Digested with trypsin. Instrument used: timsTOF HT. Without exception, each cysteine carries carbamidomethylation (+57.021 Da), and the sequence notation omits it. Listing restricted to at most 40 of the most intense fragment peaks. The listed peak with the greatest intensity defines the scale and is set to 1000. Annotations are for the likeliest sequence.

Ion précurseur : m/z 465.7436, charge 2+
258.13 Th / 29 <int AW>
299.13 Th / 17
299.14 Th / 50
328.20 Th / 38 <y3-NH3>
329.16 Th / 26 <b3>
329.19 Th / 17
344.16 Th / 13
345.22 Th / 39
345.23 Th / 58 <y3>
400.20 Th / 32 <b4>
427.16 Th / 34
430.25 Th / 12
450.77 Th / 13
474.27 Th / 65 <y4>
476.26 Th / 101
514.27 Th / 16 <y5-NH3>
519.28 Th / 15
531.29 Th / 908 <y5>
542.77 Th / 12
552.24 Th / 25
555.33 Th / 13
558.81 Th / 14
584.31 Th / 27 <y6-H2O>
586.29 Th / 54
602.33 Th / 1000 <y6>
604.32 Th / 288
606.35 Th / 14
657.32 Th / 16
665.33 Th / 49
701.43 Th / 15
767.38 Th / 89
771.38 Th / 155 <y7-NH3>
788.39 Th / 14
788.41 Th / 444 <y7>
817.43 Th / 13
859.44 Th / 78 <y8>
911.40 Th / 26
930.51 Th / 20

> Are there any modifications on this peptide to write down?
Negative.

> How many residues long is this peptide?
9 residues in total.

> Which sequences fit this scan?
AAWAGEIGR
Assignment confidence: 99%
Could also be: none in contention

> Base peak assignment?
The ion y6 gives the peak at m/z 602.33; it corresponds to the last 6 residues (AGEIGR), charge 1+.

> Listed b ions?
b3 and b4.